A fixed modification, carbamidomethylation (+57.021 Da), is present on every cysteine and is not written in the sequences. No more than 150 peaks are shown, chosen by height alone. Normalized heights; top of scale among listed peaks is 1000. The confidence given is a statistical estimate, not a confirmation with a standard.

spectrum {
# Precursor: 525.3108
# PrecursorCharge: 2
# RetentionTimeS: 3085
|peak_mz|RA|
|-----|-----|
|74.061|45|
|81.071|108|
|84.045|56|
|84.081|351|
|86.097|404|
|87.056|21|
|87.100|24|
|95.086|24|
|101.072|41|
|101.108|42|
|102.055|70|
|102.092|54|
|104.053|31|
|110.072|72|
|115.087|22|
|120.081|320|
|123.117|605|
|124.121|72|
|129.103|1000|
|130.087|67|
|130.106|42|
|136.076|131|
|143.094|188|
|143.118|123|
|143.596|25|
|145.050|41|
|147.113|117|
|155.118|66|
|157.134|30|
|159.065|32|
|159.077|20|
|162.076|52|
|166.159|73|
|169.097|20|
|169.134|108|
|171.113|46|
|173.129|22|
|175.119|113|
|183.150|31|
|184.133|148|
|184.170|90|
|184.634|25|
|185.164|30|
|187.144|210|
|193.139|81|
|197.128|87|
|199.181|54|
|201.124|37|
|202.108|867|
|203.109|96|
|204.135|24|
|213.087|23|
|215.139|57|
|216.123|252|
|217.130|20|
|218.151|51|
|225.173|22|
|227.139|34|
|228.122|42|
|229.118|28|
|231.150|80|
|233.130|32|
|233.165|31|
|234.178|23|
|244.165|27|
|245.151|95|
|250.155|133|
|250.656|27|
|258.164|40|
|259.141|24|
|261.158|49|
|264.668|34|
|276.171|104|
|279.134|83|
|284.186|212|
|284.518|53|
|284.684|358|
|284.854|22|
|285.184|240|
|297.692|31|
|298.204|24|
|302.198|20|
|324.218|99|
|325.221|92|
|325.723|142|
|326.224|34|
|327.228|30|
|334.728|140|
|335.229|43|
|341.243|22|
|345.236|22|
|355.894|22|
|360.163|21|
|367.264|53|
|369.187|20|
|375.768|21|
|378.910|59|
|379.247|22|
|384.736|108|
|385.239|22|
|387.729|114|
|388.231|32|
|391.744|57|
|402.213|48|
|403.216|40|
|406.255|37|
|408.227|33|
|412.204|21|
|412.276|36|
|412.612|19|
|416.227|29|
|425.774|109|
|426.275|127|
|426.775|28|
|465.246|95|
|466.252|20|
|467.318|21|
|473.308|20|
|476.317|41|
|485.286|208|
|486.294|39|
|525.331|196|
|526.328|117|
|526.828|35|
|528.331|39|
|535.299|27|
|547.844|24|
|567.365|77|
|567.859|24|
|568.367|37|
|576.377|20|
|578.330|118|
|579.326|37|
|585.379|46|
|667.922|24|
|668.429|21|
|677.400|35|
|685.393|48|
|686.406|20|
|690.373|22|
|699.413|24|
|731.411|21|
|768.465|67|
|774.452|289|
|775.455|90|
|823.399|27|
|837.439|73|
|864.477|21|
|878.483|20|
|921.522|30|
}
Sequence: KFPVIGFGGK - 0.99
Modifications: none
Formula: C52H80N12O11
Mass error: +0.1 ppm
Backbone bonds with an ion: 9 of 9
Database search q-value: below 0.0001
Source protein: Similar to copine VIII isoform 2 (Esi_0144_0057, D7FKI8)
Location: 335-344
Taxon: Ectocarpus siliculosus
Precursor neutral mass: 1048.607 Da
Order not fixed by the main ion series: none
Peak labels: imm. K-NH3 at 84.081 | imm. L/I at 86.097 | imm. L/I+i at 87.100 | a1 at 101.108 | imm. F at 120.081 | y1-H2O at 129.103 | y1-NH3 at 130.087 | y1-H2O+i at 130.106 | y1 at 147.113 | y2 at 204.135 | y5(2+) at 233.130 | b2-H2O at 258.164 | b2-NH3 at 259.141 | y3 at 261.158 | b2 at 276.171 | b5-H2O(2+) at 284.186 | b5-NH3(2+) at 284.684 | b5-NH3(2+)+i at 285.184 | y8(2+) at 387.729 | y8(2+)+i at 388.231 | y4 at 408.227 | y5 at 465.246 | y5+i at 466.252 | b5-H2O at 567.365 | b5-H2O+i at 568.367 | y6 at 578.330 | b5 at 585.379 | y7 at 677.400 | y8 at 774.452 | y8+i at 775.455 | y9 at 921.522

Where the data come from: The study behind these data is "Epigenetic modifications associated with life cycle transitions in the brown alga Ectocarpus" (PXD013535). Source species: Ectocarpus siliculosus. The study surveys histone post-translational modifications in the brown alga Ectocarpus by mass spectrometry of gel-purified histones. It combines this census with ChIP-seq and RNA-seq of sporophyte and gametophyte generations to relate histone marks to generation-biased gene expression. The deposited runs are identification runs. Protease used: trypsin. Spectra were acquired by HCD fragmentation; the instrument was Q Exactive HF-X.